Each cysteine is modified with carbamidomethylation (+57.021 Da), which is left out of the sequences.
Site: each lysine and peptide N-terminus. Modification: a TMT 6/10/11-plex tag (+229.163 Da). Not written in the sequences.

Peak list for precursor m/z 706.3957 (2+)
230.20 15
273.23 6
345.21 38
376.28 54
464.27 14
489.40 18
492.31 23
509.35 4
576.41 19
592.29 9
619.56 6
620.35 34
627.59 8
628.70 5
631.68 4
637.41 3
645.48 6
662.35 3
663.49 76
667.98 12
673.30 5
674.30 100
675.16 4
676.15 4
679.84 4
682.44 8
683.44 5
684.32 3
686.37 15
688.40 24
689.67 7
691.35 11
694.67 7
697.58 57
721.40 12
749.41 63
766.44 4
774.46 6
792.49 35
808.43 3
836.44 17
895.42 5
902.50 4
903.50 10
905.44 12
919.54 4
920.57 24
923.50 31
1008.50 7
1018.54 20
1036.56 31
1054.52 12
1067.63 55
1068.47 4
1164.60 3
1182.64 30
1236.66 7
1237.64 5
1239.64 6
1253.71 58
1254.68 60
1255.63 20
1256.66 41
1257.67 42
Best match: DFQESSIK
Chance of being right: 0.99
Close rivals: n/a
Mods: only the fixed ones
Mass error: +0.6 ppm
From protein: BRCA1-A complex subunit RAP80 (UIMC1, Q96RL1)
Precursor neutral mass: 1410.777 Da
Ion assignments:
230.20 15 unknown
273.23 6 unknown
345.21 38 b1
376.28 54 y1
464.27 14 a2
489.40 18 y2
492.31 23 b2
509.35 4 unknown
576.41 19 y3
592.29 9 a3
619.56 6 unknown
620.35 34 b3
627.59 8 unknown
628.70 5 unknown
631.68 4 unknown
637.41 3 unknown
645.48 6 y4-18
662.35 3 unknown
663.49 76 y4
667.98 12 unknown
673.30 5 unknown
674.30 100 unknown
675.16 4 unknown
676.15 4 unknown
679.84 4 unknown
682.44 8 unknown
683.44 5 unknown
684.32 3 unknown
686.37 15 unknown
688.40 24 unknown
689.67 7 unknown
691.35 11 unknown
694.67 7 unknown
697.58 57 p-18^2
721.40 12 a4
749.41 63 b4
766.44 4 unknown
774.46 6 y5-18
792.49 35 y5
808.43 3 a5
836.44 17 b5
895.42 5 a6
902.50 4 y6-18
903.50 10 y6-17
905.44 12 b6-18
919.54 4 unknown
920.57 24 y6
923.50 31 b6
1008.50 7 a7
1018.54 20 b7-18
1036.56 31 b7
1054.52 12 unknown
1067.63 55 y7
1068.47 4 y7 iso1
1164.60 3 unknown
1182.64 30 unknown
1236.66 7 unknown
1237.64 5 unknown
1239.64 6 unknown
1253.71 58 unknown
1254.68 60 unknown
1255.63 20 unknown
1256.66 41 unknown
1257.67 42 unknown

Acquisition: Biological source: Homo sapiens. The sample: run type: fraction series; strain: Jurkat; material: cells; health: T-cell acute lymphoblastic leukemia cell line; time: 4 hours; tmt channels: vehicle (DMSO) x3, ALV1 1 µM, ALV2 1 µM; fraction: 7. Protein digestion was performed with trypsin. Instrument used: Orbitrap Fusion Lumos. Fragmentation used: CID. Expect fragment mass errors of up to 0.5 m/z.